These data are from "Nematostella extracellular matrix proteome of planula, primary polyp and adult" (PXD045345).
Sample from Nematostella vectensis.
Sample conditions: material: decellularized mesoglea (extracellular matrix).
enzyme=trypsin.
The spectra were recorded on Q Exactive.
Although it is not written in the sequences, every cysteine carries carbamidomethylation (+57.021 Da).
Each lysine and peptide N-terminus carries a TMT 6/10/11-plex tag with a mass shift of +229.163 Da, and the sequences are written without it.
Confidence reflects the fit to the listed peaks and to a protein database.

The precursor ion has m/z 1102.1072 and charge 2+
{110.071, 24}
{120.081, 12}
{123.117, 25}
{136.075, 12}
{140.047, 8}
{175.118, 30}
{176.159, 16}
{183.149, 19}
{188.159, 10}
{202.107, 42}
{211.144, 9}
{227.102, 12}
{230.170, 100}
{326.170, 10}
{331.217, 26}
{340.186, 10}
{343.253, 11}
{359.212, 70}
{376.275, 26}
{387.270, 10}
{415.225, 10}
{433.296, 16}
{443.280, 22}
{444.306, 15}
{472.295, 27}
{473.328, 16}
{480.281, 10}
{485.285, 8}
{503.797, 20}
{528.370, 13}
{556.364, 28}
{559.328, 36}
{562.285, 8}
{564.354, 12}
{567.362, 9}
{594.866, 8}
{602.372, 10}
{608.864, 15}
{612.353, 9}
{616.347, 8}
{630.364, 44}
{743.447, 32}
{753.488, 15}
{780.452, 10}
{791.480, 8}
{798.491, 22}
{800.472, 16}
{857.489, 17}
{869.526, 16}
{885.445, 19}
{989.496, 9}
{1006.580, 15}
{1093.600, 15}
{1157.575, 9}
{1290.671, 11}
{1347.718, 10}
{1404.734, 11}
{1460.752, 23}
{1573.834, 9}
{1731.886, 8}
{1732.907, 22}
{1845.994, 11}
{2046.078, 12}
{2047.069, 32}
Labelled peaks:
  175.118 y1 +R
  387.270 y3 +LV
  989.496 y8
  1460.752 y13
  1573.834 y14 +I
  1731.886 y16 +SA
  359.212 b1 +E
  472.295 b2 +I
  559.328 b3 +S
  630.364 b4 +A
  743.447 b5 +I
  800.472 b6 +G
  857.489 b7 +G
  885.445 y7-NH3
  612.353 b4-H2O
  331.217 a1
  602.372 a4
  340.186 int PEL
  120.081 Imm-F
  230.170 whole tag
Proposed peptides:
#1 EISAIGGPFLSW[+31.9898]APELVR (prob. 0.85)
Elemental formula: C99[13C]4H160N23[15N]O29
Theoretical neutral mass: 2202.1888 Da
Bonds covered: 10 of 17
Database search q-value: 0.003
From protein: Tetratricopeptide repeat protein 39C (NEMVEDRAFT_v1g120193, A7SJ47)
Species: Nematostella vectensis
Measured neutral mass: 2202.200 Da
Stretches of unproven order: P8-L10, S11-E15, L16-V17